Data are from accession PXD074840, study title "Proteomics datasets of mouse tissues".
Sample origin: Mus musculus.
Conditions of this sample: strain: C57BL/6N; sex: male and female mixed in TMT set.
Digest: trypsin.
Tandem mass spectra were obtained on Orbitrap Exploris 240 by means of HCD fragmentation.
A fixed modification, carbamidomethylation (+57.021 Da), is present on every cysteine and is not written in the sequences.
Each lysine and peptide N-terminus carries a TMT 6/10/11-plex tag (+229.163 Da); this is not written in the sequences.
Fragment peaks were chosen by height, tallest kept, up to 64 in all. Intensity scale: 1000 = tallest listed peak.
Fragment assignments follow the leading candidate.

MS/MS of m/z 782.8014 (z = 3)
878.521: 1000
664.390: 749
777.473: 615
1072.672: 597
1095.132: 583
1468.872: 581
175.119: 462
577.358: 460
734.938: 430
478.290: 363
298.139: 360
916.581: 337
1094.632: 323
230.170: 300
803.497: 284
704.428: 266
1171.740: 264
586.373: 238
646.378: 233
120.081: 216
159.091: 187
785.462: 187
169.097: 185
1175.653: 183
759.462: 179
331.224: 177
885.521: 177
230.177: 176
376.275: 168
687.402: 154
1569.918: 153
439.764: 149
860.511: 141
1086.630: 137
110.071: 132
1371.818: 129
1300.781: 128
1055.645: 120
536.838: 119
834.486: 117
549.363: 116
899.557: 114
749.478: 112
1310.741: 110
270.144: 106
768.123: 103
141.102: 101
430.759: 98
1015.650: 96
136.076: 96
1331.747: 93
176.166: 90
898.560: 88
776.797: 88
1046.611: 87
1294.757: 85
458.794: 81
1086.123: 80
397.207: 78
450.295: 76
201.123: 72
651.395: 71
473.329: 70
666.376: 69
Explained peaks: 175.119: y1 +R, 704.428: y4 +GKD, 803.497: y5 +V, 916.581: y6 +L, 458.794: y6^2, 1015.650: y7 +V, 1072.672: y8 +G, 536.838: y8^2, 1171.740: y9 +V, 586.373: y9^2, 1300.781: y10 +E, 1371.818: y11 +A, 1468.872: y12 +P, 734.938: y12^2, 1569.918: y13 +T, 785.462: y13^2, 885.521: y15^2 +SI, 478.290: b2 +TF, 577.358: b3 +V, 664.390: b4 +S, 777.473: b5 +I, 878.521: b6 +T, 1046.611: b8 +PA, 1175.653: b9 +E, 1331.747: b11 +VG, 687.402: y4-NH3, 899.557: y6-NH3, 1055.645: y8-NH3, 646.378: b4-H2O, 759.462: b5-H2O, 860.511: b6-H2O, 450.295: a2, 549.363: a3, 749.478: a5, 776.797: precursor-H2O^3, 141.102: int(PA-CO), 169.097: int(PA), 201.123: int(SI), 270.144: int(TPA), 298.139: int(PAE), 397.207: int(PAEV), 120.081: imm(F), 230.170: tag ion
Candidate: TFVSITPAEVGVLVGKDR
Match confidence: 0.99
Modified residues: only the fixed ones
Formula: C101[13C]8H182N24[15N]2O30
Share of listed intensity explained: 78%
Backbone bonds with an ion: 14 of 17
Protein: Profilin-1 (Pfn1, P62962)
Protein's organism: Mus musculus
Observed mass: 2345.382 Da